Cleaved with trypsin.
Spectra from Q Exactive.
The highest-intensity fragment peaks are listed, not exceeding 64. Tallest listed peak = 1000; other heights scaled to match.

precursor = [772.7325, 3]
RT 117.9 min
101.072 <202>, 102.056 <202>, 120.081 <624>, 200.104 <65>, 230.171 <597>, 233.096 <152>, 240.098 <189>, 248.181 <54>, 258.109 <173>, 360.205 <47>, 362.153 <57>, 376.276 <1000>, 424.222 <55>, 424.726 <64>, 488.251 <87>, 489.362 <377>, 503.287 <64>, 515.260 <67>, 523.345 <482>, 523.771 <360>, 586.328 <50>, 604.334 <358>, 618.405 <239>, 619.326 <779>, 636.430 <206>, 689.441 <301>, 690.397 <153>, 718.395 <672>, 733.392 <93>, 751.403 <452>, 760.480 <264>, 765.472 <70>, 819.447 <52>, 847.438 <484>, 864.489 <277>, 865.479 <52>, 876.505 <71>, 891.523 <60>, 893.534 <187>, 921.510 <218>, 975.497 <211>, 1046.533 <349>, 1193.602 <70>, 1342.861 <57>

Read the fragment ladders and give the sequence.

With m/z 772.7325 and charge 3+, the precursor has a neutral mass of 2315.176 Da.

Reading the y ions from the C-terminus, with water plus a proton (19.018) as the start:
y1 376.276: +357.258 = K(+229.16)
y2 489.362: +113.086 = L/I
y3 618.405: +129.043 = E
y4 689.441: +71.036 = A
y5 760.480: +71.039 = A
y6 891.523: +131.043 = M
What is left from the last y ion to MH+: 1424.66 = a gap of unknown composition

b-ion series, N-terminus onward, starting at 1.007 (a proton):
b? 619.326: +618.319 = a gap of unknown composition
b? 718.395: +99.069 = V
b? 847.438: +129.043 = E
b? 975.497: +128.059 = Q
b? 1046.533: +71.036 = A
b? 1193.602: +147.069 = F

The complement of y 891.523 lies 232.07 from b 1193.602: a gap of unknown composition

From these steps alone: [618.319 Da]VEQAF[232.07 Da]MAAELK[+229.1629]. Leu and Ile weigh the same, so both are written L.

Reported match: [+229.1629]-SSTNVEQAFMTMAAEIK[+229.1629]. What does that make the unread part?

The gap of 618.319 is [+229.1629]-SSTN, calculated 618.318.
The gap of 232.07 is MT, calculated 232.088.
Peptide mass: 2315.191 Da (calculated).

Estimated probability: 99%
Annotated peaks: 101.07 (Imm-Q); 102.06 (Imm-E); 120.08 (Imm-F); 200.10 (internal-QA); 230.17 (cleaved tag); 233.10 (internal-MT); 240.10 (internal-EQ-H2O); 258.11 (internal-EQ); 376.28 (y1); 489.36 (y2); 618.41 (y3); 619.33 (b4); 689.44 (y4); 690.40 (a5); 718.40 (b5); 760.48 (y5); 819.45 (a6); 847.44 (b6); 891.52 (y6); 975.50 (b7); 1046.53 (b8); 1193.60 (b9)